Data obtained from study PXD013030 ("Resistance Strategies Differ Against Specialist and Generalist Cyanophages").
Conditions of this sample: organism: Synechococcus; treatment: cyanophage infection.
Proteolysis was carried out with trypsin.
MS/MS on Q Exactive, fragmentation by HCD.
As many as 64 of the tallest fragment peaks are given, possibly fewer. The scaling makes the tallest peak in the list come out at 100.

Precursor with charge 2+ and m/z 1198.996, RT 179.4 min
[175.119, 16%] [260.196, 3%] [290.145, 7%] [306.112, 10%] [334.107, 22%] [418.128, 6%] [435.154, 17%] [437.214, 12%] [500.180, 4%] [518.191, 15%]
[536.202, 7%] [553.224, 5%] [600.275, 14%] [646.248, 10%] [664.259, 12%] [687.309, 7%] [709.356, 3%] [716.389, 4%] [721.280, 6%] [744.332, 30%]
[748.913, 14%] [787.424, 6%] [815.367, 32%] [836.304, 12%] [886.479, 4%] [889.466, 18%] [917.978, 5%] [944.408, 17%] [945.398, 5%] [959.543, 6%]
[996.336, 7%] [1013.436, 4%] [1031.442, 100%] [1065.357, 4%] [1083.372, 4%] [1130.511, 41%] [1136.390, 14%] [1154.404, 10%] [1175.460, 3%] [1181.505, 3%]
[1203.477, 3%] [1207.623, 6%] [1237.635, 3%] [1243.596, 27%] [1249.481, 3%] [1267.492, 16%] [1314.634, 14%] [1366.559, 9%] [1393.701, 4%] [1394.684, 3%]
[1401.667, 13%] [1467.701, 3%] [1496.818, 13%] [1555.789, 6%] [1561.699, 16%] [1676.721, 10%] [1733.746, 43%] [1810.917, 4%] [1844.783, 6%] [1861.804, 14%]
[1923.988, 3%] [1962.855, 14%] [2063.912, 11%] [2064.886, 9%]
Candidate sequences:
- M(ox)E(cam)TTQGDC(cam)SALVSEAGSYFDR, toss-up, 55%
- (cam)-M(ox)ETTQGDC(cam)SALVSEAGSYFDR, long shot, 20%
Neutral mass: 2395.977 Da
Explained peaks for the leading candidate:
175.119,y1
290.145,y2
306.112,a2
334.107,b2
435.154,b3
437.214,y3
518.191,b4-H2O
536.202,b4
600.275,y4
646.248,b5-H2O
664.259,b5
687.309,y5
721.280,b6
744.332,y6
815.367,y7
836.304,b7
944.408,y8
996.336,b8
1013.436,y9-H2O
1031.442,y9
1065.357,b9-H2O
1083.372,b9
1130.511,y10
1136.390,b10-H2O
1154.404,b10
1243.596,y11
1249.481,b11-H2O
1267.492,b11
1314.634,y12
1366.559,b12
1401.667,y13
1561.699,y14
1676.721,y15
1733.746,y16
1844.783,y17-NH3
1861.804,y17
1962.855,y18
2063.912,y19